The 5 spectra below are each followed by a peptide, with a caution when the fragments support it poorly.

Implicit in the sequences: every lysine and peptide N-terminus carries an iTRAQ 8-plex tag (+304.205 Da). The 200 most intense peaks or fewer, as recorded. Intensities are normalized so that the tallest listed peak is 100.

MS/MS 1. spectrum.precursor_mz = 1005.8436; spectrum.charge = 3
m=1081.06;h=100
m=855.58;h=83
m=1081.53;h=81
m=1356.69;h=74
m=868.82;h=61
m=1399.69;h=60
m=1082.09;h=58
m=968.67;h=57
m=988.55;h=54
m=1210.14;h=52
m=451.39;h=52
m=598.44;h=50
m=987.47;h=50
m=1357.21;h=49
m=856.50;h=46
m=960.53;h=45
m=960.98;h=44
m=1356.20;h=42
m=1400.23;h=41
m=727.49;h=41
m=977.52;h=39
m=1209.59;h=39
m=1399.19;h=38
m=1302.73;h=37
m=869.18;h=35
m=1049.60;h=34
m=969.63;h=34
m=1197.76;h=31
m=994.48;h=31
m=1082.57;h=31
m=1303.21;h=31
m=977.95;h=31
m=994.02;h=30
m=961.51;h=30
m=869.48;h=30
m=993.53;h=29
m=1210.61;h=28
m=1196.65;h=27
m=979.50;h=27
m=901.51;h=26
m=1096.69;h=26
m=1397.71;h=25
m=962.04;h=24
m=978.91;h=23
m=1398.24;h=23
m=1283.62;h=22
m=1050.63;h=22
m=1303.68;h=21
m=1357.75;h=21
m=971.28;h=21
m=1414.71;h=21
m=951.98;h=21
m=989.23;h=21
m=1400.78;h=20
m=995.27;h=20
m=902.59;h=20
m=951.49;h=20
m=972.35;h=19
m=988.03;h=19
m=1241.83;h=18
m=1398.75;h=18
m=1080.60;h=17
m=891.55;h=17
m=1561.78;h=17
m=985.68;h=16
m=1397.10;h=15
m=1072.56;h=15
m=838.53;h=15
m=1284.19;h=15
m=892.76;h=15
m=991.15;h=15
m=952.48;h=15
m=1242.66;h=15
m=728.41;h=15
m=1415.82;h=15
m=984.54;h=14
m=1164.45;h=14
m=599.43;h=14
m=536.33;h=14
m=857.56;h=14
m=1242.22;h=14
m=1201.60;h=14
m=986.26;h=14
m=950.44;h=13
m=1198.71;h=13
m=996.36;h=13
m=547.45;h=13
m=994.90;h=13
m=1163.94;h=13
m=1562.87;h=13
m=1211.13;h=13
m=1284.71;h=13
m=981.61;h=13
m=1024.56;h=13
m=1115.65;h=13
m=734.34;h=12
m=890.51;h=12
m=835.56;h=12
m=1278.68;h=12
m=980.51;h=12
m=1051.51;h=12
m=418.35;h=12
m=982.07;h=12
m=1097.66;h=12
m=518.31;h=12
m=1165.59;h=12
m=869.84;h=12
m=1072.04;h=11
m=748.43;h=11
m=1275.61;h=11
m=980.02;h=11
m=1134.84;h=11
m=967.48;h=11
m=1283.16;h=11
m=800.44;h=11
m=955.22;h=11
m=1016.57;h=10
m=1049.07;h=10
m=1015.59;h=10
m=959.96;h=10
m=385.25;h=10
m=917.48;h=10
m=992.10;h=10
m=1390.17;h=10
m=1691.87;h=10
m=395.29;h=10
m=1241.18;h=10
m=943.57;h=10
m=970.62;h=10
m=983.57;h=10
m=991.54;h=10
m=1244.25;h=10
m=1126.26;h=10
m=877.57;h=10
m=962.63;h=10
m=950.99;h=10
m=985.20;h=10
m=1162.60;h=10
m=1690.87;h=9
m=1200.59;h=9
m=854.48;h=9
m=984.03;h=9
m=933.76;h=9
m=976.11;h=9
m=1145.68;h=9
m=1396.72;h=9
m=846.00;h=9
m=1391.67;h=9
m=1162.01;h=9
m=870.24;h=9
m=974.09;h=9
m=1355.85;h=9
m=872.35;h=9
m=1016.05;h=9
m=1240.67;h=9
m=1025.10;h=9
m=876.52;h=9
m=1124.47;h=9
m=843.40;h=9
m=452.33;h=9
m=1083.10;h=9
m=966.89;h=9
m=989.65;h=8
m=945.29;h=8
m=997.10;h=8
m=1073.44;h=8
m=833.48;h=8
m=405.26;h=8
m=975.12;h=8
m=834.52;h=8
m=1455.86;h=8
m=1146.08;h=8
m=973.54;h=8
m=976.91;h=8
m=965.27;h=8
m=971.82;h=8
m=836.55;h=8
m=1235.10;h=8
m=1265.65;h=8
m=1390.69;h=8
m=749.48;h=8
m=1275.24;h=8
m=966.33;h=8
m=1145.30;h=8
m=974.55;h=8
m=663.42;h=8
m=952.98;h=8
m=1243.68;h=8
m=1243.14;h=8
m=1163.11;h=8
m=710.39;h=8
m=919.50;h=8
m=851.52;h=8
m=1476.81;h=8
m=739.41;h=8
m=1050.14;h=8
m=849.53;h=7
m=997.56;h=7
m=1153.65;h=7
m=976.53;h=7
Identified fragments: 418.35 b1, 451.39 y1, 452.33 y1+i, 547.45 b2, 598.44 y2, 599.43 y2+i, 663.42 y8^2, 710.39 y3-NH3, 727.49 y3, 728.41 y3+i, 748.43 b5, 835.56 b6, 836.55 b6+i, 838.53 y4-NH3, 846.00 b13^2, 855.58 y4, 856.50 y4+i, 950.44 b7, 960.53 b15^2, 968.67 y5, 969.63 y5+i, 984.03 y13^2, 1024.56 b16^2 or y14-H2O^2, 1049.60 b8, 1081.06 b17^2, 1096.69 y6, 1097.66 y6+i, 1134.84 y16^2, 1145.30 b18^2, 1196.65 b9, 1197.76 y7, 1198.71 y7+i, 1209.59 b19^2, 1283.16 b20^2, 1414.71 b11, 1415.82 b11+i, 1561.78 b12, 1562.87 b12+i, 1690.87 b13, 1691.87 b13+i
Best match: LEGGSSN(deam)VFSMFEQTQIQEFK (prob. 0.95)
PTMs: deamidation on N7 | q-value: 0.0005

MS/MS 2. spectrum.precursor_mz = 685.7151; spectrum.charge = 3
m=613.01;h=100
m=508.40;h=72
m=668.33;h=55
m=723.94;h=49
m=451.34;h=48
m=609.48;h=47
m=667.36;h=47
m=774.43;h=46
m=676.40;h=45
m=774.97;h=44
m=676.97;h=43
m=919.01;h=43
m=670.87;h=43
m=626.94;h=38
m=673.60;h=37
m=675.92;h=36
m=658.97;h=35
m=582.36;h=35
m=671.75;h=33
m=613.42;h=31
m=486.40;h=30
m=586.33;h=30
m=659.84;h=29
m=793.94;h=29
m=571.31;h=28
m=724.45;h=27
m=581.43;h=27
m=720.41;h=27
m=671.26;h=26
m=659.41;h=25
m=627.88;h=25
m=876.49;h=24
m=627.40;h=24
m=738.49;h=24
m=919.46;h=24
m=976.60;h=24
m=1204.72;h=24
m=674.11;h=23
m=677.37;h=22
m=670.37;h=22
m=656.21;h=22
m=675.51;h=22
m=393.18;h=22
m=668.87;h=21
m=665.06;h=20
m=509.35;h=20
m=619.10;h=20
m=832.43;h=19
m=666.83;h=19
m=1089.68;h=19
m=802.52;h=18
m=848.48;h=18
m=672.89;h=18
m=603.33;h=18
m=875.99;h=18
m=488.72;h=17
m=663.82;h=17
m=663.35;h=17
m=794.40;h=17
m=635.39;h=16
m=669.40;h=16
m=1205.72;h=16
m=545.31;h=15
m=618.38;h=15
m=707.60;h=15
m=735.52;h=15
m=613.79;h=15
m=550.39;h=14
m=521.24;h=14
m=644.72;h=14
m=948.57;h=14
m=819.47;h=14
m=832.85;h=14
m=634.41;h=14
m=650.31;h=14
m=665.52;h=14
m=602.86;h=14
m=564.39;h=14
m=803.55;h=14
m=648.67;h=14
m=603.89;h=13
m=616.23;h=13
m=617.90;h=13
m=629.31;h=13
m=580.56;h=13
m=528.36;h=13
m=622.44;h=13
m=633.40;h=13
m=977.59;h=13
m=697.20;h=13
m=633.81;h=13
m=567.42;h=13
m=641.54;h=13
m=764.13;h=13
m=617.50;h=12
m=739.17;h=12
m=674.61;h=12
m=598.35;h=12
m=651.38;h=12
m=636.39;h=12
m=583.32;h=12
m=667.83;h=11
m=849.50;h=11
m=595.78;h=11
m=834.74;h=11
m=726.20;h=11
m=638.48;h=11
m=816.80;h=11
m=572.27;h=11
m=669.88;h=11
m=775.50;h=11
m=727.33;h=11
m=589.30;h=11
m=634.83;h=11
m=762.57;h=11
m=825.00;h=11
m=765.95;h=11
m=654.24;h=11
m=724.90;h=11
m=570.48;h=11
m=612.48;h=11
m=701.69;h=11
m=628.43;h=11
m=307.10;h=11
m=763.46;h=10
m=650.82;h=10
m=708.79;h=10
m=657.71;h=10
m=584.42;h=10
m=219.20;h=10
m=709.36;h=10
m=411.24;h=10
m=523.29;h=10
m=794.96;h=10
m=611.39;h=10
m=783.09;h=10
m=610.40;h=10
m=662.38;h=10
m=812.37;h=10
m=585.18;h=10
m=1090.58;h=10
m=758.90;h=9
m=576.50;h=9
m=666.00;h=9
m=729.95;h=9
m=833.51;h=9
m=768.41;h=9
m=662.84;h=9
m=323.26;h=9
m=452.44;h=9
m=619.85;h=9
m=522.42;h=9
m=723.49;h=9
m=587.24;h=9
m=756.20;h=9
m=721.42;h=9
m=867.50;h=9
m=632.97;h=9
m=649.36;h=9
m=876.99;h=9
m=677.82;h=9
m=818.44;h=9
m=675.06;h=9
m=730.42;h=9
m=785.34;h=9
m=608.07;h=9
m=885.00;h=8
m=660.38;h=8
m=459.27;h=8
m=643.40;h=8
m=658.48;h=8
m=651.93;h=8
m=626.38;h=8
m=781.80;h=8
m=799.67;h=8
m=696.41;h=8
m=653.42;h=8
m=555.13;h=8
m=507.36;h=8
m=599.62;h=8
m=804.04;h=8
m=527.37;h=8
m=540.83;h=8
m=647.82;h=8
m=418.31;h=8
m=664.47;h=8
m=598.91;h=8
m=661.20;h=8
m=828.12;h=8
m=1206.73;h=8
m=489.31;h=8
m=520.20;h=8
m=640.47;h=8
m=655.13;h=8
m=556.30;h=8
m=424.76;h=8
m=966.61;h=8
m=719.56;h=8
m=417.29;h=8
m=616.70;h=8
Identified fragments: 424.76 b5^2, 451.34 y1, 452.44 y1+i, 508.40 y2, 509.35 y2+i, 609.48 y3, 610.40 y3+i, 634.41 b3, 723.94 b10^2, 735.52 b4, 738.49 y4, 774.43 b11^2, 848.48 b5, 849.50 b5+i, 966.61 y6, 976.60 b6, 977.59 b6+i, 1089.68 b7, 1090.58 b7+i, 1204.72 b8, 1205.72 b8+i
Best match: VN(deam)DTIQIDLETGK (prob. 0.80)

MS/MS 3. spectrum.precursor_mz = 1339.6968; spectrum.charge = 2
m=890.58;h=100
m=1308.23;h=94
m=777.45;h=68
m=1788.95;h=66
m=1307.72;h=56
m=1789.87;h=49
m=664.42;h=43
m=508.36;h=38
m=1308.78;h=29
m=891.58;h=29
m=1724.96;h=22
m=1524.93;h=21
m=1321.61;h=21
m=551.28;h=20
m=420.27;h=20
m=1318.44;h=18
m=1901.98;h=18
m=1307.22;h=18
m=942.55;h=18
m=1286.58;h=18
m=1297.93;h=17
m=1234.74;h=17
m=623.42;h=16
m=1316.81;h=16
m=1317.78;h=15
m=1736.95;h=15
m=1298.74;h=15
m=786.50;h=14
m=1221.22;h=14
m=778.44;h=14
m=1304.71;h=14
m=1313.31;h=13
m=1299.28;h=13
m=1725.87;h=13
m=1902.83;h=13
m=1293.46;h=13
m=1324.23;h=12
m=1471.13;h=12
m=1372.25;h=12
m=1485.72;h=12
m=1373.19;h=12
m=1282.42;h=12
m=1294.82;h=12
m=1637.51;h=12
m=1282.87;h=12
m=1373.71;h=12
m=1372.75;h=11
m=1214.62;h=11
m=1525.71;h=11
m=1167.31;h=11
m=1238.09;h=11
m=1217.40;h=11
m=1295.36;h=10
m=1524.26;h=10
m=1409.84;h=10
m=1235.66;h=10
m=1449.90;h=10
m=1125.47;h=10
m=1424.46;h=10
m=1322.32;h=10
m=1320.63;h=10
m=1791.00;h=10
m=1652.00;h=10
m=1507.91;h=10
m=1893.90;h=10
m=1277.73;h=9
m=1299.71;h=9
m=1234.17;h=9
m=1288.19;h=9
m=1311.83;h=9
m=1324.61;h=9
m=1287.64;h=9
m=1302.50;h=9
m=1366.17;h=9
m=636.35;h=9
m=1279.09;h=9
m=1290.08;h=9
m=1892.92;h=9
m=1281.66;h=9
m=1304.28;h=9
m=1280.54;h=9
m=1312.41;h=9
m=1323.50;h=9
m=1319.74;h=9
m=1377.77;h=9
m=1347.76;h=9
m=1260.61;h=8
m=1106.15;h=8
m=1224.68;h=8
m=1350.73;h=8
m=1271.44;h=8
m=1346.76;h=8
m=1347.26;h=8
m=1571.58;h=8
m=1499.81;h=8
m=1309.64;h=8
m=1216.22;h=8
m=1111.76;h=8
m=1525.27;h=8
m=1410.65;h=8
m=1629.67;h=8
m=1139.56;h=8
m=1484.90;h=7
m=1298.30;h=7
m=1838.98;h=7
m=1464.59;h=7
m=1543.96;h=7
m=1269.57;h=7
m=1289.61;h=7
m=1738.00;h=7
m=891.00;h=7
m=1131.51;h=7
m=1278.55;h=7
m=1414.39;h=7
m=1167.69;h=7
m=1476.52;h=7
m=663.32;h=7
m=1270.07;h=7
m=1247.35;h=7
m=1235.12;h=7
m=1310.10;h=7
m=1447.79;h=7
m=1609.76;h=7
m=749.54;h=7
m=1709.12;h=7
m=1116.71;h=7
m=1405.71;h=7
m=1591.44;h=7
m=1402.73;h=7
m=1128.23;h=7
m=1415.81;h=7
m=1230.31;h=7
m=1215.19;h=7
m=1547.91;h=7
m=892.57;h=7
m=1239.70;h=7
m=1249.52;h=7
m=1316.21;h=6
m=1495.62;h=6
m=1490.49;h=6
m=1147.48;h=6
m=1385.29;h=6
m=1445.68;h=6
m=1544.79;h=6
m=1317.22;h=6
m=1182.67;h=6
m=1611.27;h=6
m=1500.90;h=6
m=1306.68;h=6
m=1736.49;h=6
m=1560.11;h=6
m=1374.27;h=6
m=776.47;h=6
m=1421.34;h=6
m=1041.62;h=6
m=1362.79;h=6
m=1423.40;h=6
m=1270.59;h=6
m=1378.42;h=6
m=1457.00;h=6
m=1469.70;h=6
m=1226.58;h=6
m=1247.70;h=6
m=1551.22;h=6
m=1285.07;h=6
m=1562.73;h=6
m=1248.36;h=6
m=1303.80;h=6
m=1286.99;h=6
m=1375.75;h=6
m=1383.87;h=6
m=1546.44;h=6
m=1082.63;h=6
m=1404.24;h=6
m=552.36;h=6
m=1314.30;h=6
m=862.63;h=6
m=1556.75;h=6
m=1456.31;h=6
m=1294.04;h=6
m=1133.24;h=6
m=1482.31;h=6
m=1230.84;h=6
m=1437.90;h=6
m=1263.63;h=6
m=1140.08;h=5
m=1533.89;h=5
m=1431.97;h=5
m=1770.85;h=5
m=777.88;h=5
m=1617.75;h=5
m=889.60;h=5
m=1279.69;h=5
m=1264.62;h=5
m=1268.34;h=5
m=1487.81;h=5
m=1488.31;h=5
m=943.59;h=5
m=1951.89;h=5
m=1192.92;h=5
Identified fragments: 420.27 b1, 508.36 y2, 551.28 b2, 552.36 b2+i, 623.42 y3, 636.35 a3, 664.42 b3, 749.54 a4, 777.45 b4, 786.50 y4, 862.63 a5, 890.58 b5, 942.55 y6, 943.59 y6+i, 1041.62 y7, 1116.71 b7, 1263.63 b8, 1264.62 b8+i, 1316.81 y10, 1362.79 b9, 1415.81 y11, 1562.73 y12, 1736.95 b13, 1738.00 b13+i, 1788.95 y14, 1789.87 y14+i, 1892.92 b15, 1893.90 b15+i, 1901.98 y15, 1902.83 y15+i
Best match: DMIILPEM(ox)VGSMVGVYN(deam)GK (prob. 0.98)
PTMs: oxidation on M8 and deamidation on N17 | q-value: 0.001 | From protein: Small ribosomal subunit protein uS19 (Rps15, P62845) | Organism: Rattus norvegicus

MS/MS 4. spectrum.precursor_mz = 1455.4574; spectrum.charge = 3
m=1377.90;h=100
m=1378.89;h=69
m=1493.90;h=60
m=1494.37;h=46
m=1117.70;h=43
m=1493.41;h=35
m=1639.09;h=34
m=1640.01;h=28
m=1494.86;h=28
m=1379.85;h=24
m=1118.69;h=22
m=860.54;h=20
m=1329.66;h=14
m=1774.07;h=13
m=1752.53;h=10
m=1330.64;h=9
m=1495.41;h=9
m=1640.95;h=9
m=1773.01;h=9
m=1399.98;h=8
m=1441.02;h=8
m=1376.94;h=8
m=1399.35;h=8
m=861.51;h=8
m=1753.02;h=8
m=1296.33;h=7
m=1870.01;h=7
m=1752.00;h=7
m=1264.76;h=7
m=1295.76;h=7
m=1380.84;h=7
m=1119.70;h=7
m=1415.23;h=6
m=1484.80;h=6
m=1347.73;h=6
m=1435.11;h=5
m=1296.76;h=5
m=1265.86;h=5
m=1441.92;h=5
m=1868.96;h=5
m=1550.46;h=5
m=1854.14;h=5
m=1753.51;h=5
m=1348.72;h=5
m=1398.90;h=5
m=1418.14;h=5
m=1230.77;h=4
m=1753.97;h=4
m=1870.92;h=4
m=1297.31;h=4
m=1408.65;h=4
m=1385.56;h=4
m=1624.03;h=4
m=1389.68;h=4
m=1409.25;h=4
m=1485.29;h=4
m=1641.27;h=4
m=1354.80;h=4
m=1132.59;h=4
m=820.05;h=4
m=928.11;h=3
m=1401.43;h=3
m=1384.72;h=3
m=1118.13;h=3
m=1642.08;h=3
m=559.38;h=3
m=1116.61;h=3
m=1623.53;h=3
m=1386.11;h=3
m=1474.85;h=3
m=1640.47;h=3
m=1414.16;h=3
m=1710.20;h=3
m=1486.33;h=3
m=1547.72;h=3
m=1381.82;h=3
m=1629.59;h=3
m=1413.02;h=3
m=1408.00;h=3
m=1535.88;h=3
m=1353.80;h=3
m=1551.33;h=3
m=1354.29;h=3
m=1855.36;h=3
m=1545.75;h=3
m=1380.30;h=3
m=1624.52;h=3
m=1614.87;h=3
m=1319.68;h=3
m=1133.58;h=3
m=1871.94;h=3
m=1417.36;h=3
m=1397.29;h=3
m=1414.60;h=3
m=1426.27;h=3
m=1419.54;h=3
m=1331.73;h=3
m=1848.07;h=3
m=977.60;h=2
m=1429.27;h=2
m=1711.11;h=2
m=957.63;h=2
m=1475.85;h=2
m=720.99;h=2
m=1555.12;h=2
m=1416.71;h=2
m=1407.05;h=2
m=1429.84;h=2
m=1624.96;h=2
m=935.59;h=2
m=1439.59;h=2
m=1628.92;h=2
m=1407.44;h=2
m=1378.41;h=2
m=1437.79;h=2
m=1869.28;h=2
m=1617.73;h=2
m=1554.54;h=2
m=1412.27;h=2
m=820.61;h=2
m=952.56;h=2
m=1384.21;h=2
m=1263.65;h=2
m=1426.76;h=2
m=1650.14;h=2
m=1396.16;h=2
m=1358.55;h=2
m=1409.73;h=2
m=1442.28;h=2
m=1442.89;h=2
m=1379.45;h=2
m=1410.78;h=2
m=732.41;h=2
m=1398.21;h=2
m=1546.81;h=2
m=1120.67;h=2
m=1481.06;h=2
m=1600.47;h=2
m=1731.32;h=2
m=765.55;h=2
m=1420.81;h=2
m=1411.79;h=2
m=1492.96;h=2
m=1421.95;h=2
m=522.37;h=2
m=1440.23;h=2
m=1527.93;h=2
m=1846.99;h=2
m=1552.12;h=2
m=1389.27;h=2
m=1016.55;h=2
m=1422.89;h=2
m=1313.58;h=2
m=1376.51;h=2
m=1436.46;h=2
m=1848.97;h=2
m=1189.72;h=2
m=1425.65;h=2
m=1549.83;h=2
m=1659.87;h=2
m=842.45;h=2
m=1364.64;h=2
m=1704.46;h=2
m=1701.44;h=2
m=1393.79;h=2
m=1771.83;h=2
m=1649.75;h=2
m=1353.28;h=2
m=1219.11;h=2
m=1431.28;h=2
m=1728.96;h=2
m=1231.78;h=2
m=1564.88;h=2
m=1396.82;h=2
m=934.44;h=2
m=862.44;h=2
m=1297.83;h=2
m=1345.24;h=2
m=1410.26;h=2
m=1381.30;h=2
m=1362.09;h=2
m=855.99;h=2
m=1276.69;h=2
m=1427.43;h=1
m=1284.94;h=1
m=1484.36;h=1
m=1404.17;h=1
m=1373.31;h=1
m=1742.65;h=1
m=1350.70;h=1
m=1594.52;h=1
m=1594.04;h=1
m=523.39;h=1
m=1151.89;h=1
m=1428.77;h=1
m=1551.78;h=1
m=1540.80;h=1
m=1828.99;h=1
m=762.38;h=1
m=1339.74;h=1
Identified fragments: 860.54 b6, 861.51 b6+i, 957.63 b7, 1117.70 y9, 1230.77 y10, 1231.78 y10+i, 1264.76 b10, 1265.86 b10+i, 1295.76 y25^2, 1377.90 b11, 1441.02 y12, 1441.92 y12+i, 1474.85 b12, 1475.85 b12+i, 1493.90 y29^2, 1550.46 y30^2, 1639.09 y14, 1640.01 y14+i, 1752.53 y34^2, 1774.07 b15, 1854.14 y17
Best match: ASPATQPPPLLPPSN(deam)PGPDATVVGSAPTPLLPPSATAAAK via the M+1 peak (prob. 0.60) / ASPATQPPPLLPPSNPGPDATVVGSAPTPLLPPSATAAAK via the M+2 peak (prob. 0.30)
From protein: KH domain-containing, RNA-binding, signal transduction-associated protein 1 (Khdrbs1, Q91V33) | Organism: Rattus norvegicus

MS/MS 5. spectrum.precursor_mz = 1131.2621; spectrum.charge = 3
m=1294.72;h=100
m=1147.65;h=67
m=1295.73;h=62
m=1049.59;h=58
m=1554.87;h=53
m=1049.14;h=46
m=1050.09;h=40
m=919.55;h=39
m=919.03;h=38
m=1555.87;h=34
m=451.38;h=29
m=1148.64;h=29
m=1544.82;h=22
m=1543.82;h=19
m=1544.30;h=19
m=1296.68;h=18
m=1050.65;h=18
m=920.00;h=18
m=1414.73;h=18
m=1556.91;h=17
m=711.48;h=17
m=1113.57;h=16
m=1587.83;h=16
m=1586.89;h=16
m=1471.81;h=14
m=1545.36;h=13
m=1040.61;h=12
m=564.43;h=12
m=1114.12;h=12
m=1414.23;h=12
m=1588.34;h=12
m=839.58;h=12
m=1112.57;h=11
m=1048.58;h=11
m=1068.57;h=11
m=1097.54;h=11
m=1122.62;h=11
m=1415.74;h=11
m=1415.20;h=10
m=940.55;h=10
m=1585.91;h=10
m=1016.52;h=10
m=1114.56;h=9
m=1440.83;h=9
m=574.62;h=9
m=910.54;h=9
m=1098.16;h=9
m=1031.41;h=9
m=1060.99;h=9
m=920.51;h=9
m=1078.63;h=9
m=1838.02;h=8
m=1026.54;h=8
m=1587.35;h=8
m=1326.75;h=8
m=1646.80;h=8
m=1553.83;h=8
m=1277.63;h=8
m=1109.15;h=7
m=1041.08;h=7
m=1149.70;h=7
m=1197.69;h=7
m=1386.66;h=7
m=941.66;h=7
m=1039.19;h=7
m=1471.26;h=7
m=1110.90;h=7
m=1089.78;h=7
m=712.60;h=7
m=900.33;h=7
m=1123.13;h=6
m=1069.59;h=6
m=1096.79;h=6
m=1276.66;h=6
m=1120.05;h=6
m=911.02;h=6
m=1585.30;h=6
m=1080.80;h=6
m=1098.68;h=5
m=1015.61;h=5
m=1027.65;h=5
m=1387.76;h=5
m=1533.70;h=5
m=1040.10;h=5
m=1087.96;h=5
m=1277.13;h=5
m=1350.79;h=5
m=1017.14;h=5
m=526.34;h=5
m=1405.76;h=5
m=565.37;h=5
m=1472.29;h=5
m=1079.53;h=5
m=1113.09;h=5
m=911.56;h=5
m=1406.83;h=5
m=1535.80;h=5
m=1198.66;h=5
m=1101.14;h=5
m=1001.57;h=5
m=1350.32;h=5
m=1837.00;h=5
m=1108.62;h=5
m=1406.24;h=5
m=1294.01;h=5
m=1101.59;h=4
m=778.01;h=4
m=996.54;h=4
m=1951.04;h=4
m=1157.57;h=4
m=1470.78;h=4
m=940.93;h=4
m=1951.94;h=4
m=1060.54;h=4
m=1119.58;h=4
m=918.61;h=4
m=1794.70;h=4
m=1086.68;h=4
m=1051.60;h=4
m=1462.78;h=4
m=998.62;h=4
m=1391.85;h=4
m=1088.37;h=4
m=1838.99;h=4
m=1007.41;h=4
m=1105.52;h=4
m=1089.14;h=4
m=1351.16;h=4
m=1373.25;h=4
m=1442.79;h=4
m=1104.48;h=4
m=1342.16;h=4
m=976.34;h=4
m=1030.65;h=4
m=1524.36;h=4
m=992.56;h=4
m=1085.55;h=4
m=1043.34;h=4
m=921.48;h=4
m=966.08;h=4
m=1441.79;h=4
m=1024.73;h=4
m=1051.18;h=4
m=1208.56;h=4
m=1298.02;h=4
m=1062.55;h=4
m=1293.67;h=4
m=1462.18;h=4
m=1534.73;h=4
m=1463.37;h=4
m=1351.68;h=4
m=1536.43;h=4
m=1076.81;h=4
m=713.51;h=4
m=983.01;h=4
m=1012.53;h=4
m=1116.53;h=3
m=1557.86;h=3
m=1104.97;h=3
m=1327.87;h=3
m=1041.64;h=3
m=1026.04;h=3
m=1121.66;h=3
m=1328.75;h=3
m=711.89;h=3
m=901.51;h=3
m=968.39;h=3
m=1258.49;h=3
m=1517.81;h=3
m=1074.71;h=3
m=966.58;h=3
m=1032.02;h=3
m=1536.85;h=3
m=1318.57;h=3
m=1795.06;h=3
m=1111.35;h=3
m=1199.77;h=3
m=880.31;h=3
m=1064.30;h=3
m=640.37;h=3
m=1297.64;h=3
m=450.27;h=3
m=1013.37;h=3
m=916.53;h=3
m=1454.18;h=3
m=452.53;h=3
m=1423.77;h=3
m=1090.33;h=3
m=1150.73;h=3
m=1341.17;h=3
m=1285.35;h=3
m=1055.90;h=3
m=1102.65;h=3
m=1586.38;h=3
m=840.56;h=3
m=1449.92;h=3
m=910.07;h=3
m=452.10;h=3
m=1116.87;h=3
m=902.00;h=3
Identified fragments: 451.38 y1, 564.43 y2, 565.37 y2+i, 711.48 y3, 839.58 y4, 840.56 y4+i, 919.03 y13^2, 940.55 y5, 1049.14 y15^2, 1049.59 b7, 1068.57 y6, 1069.59 y6+i, 1098.16 b17^2, 1122.62 y16^2, 1197.69 y7, 1198.66 y7+i, 1326.75 y8, 1327.87 y8+i, 1414.73 b22^2, 1440.83 y9, 1441.79 y9+i, 1553.83 y10, 1837.00 y13
Best match: GQLTTDQ(deam)VFPYPSVLNEEQTQFLK (prob. 0.45) / GQLTTDQVFPYPSVLNEEQTQFLK via the M+1 peak (prob. 0.30) / GQ(deam)LTTDQVFPYPSVLNEEQTQFLK (prob. 0.10)
From protein: Very long-chain specific acyl-CoA dehydrogenase, mitochondrial (Acadvl, F7FEX1) | Organism: Rattus norvegicus

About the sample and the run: Organism(s): Rattus norvegicus. Affinity purification of Flag-tagged MEF2A from primary neonatal rat cardiomyocytes was used to define the MEF2A interactome. Conditions of this sample: strain: Sprague Dawley; material: primary neonatal cardiomyocytes; treatment: anti-Flag immunoprecipitation; medium: DMEM/F12 with 10% fetal bovine serum; mixed conditions: 3 Flag-MEF2A transfected and 3 non-transfected control IPs. Enzyme used for proteolysis: trypsin. The instrument was Orbitrap Fusion, and the fragmentation method was CID. MS2 resolution: low (0.5 m/z tolerance).